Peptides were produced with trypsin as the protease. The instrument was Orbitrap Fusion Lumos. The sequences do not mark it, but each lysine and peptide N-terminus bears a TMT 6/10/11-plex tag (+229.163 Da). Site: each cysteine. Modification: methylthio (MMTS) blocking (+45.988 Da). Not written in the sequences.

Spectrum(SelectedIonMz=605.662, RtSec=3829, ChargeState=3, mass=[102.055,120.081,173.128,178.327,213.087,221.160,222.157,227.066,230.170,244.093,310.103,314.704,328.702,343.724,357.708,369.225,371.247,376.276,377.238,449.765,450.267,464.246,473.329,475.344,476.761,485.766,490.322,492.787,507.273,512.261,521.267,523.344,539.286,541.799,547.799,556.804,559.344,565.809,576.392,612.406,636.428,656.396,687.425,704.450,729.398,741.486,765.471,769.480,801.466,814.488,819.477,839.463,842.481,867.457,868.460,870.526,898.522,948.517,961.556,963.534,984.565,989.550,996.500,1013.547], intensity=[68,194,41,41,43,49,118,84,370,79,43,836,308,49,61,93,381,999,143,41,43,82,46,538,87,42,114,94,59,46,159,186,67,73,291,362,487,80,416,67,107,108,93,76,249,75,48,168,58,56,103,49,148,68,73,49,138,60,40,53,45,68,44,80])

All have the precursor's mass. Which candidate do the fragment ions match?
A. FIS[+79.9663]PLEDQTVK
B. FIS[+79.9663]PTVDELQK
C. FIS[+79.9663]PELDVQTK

Candidate A. Matched fragment ions of the b and y series: 10 for A, 3 for B and 6 for C.

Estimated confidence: almost certain, 99%
Peak labels:
- y1, 376.28
- y2, 475.34
- y3, 576.39
- y4, 704.45
- y5, 819.48
- y6, 948.52
- b1, 377.24
- b2, 490.32
- b5, 867.46
- b6, 996.50
- y4-NH3, 687.43
- y4-H2O²⁺, 343.72
- y5-H2O, 801.47
- b3-H3PO4, 559.34
- b4-H3PO4, 656.40
- b5-H3PO4, 769.48
- b6-H3PO4, 898.52
- b7-H3PO4, 1013.55
- a5, 839.46
- internal DQ, 244.09
- E immonium, 102.06
- F immonium, 120.08
- tag ion, 230.17
- b5 iso1, 868.46